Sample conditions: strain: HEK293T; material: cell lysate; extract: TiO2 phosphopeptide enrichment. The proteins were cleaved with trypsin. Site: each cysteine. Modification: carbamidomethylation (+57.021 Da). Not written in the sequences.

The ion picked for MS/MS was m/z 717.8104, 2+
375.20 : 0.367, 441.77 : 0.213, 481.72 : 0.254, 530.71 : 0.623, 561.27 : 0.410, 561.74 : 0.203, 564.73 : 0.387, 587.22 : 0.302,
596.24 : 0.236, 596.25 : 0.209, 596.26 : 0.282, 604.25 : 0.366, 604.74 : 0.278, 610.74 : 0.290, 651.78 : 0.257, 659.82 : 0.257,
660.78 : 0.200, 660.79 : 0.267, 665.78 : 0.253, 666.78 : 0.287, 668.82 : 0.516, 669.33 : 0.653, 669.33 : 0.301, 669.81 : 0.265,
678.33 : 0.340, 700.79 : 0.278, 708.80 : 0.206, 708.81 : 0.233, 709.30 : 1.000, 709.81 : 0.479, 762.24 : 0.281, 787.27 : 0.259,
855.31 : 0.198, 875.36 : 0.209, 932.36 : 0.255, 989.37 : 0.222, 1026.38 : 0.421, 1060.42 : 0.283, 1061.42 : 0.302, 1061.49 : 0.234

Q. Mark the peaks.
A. 561.27 (y4); 932.36 (y6); 1060.42 (y7); 530.71 (y7++); 604.25 (y8++); 660.79 (y9++); 375.20 (b3); 989.37 (b7); 787.27 (y5-NH3); 651.78 (y9-H2O++); 564.73 (b8-NH3++); 668.82 (p-H3PO4++); 708.81 (p-H2O++); 709.30 (p-NH3++); 669.33 (p-H3PO4++ isotope); 1061.42 (y7 isotope)

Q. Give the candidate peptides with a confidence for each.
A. NLFQQY(ph)DRDR, confident